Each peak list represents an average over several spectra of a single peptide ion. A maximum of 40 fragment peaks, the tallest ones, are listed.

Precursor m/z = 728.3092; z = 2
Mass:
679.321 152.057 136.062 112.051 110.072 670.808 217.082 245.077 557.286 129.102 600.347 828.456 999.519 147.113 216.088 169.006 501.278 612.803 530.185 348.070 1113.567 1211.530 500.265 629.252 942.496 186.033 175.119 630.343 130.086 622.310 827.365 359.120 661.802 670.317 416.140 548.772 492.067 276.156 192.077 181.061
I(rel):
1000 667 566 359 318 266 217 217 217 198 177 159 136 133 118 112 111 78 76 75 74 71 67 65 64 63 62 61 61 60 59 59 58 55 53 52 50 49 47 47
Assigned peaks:
  129.102 y1-H2O
  130.086 y1-NH3
  147.113 y1
  217.082 a2
  245.077 b2
  276.156 y2
  359.120 b3
  416.140 b4
  500.265 y9-H3PO4++
  501.278 y4-H3PO4
  530.185 b5
  557.286 y10-H3PO4++
  600.347 y5-H3PO4
  629.252 b6
  679.321 precursor-H3PO4++
  827.365 y6
  828.456 y7-H3PO4
  942.496 y8-H3PO4
  999.519 y9-H3PO4
  1113.567 y10-H3PO4
Peptide call: DENGNVEVRS(+79.97)EK
Reliability: 0.99
Formula: C54H91N18O27P
Theoretical neutral mass: 1454.6039 Da
Intensity explained: 50%
Protein match: CTP synthase (pyrG, P0A7E5)
Position in protein: 421-432
Protein's organism: Escherichia coli

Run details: Sample organism: Escherichia coli. Fragmented using HCD.